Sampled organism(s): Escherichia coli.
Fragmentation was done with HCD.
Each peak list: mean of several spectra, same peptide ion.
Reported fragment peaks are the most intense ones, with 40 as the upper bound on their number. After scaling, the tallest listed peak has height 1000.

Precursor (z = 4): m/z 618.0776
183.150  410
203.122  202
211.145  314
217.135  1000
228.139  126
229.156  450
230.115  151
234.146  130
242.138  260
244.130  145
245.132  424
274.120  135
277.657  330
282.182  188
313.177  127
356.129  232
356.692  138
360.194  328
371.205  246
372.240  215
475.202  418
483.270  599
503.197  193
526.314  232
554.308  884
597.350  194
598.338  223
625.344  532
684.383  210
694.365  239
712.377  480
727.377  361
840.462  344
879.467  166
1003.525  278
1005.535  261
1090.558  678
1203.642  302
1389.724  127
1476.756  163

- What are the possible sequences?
  1. RTPQAASPLASWLSYLENLHSK [99%]

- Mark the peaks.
  183.150 [int(PL-CO)], 211.145 [int(PL)], 228.139 [int(NL)], 230.115 [int(AAS)], 234.146 [y2], 242.138 [b4++], 274.120 [int(SW)], 277.657 [b5++], 282.182 [int(PLA)], 313.177 [b6++], 356.692 [b7++], 371.205 [y3], 483.270 [b4], 526.314 [a5], 554.308 [b5], 597.350 [a6], 598.338 [y5], 625.344 [b6], 684.383 [a7], 694.365 [b7-H2O], 712.377 [b7], 727.377 [y6], 840.462 [y7], 879.467 [y15++], 1003.525 [y8], 1090.558 [y9], 1203.642 [y10], 1389.724 [y11], 1476.756 [y12]

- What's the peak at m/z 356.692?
  m/z 356.692 is labelled b7++, which refers to the first 7 residues (RTPQAAS), charge 2+.